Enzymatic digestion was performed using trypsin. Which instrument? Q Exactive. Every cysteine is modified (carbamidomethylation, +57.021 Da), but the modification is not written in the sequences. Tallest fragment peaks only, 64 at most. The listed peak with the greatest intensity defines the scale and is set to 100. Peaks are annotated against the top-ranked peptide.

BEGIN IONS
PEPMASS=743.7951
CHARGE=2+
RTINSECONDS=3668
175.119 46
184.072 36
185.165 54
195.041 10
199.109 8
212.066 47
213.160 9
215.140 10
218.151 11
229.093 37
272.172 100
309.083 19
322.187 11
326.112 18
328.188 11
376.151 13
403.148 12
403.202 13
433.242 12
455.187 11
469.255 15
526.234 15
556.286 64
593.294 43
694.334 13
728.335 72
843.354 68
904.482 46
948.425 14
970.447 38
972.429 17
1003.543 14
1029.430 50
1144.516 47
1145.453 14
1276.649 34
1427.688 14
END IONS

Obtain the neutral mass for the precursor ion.
The calculation (m/z − 1.00728) × 2 returns 1485.576 Da.

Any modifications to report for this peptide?
Modifications to report: none.

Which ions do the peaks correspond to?
175.119 -> y1 +R | 322.187 -> y2 +F | 469.255 -> y3 +F | 556.286 -> y4 +S | 728.335 -> y6 +GD | 843.354 -> y7 +D | 1029.430 -> y9 +GE | 229.093 -> b2 +NN | 212.066 -> b2-NH3 | 326.112 -> b3-NH3

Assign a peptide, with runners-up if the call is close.
NNNDGEDGDSFFR
Est. probability: 99%
Other contenders: none